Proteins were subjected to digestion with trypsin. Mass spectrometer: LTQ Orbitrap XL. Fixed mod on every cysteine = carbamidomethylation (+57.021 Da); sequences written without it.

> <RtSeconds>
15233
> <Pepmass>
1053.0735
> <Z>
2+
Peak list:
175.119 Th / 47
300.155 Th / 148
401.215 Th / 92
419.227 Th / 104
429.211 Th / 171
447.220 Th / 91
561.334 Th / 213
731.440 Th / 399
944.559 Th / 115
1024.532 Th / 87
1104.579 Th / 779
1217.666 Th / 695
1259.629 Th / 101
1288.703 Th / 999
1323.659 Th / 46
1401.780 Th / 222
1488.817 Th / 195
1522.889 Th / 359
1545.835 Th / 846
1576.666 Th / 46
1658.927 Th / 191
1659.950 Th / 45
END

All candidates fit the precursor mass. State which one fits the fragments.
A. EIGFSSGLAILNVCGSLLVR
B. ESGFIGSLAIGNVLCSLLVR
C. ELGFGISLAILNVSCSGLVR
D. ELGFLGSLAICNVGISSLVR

Select D (ELGFLGSLAICNVGISSLVR). Per candidate, the matched b and y ions number 4 for A, 1 for B, 9 for C and 13 for D.

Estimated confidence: 99%
Peaks accounted for:
175.119	y1
561.334	y5
731.440	y7
944.559	y9
1104.579	y10
1217.666	y11
1288.703	y12
1401.780	y13
1488.817	y14
1545.835	y15
1658.927	y16
300.155	b3
447.220	b4
429.211	b4-H2O
419.227	a4